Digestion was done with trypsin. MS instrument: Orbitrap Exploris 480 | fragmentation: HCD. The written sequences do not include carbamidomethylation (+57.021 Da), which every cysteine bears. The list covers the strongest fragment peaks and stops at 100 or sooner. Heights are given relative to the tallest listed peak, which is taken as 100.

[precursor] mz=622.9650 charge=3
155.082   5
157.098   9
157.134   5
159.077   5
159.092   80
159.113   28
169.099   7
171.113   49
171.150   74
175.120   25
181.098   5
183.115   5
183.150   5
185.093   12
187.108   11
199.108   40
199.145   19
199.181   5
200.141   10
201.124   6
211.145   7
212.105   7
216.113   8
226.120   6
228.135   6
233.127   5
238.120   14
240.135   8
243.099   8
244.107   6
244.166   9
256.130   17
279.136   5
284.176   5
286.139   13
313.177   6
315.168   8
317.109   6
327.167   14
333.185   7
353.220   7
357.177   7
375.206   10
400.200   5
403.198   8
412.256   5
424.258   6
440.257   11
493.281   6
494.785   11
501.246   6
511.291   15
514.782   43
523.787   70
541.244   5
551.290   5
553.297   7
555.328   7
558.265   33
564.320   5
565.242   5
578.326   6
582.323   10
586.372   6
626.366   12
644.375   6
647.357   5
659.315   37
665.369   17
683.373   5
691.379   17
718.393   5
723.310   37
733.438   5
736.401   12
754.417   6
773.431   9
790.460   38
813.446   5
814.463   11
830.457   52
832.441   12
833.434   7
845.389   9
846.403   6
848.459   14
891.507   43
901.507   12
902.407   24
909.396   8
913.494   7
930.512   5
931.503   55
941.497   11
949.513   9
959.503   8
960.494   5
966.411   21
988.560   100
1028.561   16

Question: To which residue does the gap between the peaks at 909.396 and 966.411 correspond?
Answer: With a residue mass of 57.021, glycine (G) matches the gap of 57.015.

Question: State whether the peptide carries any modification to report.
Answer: Yes, it is modified: oxidation on M16.

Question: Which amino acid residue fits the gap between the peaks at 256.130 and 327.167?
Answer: The spacing comes out at 71.037. That corresponds to alanine (A), residue mass 71.037.

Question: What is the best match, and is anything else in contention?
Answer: SPAALAATAFGWTGNM(ox)ER (0.99)

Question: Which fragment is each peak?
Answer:
157.098: a2+
159.092: W immonium
175.120: y1+
185.093: b2+
228.135: a3+
238.120: b3-H2O+
240.135: PAA internal
256.130: b3+
315.168: AATA internal
327.167: b4+
353.220: PAAL internal
412.256: a5+
424.258: PAALA internal
440.257: b5+
493.281: b6-H2O+
501.246: y4-CH4SO+
511.291: b6+
558.265: y5-CH4SO+
564.320: b7-H2O+
565.242: y4+
582.323: b7+
659.315: y6-CH4SO+
665.369: b8-H2O+
683.373: b8+
723.310: y6+
736.401: b9-H2O+
754.417: b9+
845.389: y7-CH4SO+
909.396: y7+
966.411: y8+

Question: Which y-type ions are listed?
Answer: y1, y4, y6, y7 and y8.

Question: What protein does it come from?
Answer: Endoplasmin-like protein (101743498, H9U396), residues 645 to 662.

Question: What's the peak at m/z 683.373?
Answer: m/z 683.373 is assigned as b8+, that is, the first 8 residues (SPAALAAT), charge 1+.

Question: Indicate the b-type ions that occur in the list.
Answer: b2, b3, b4, b5, b6, b7, b8 and b9.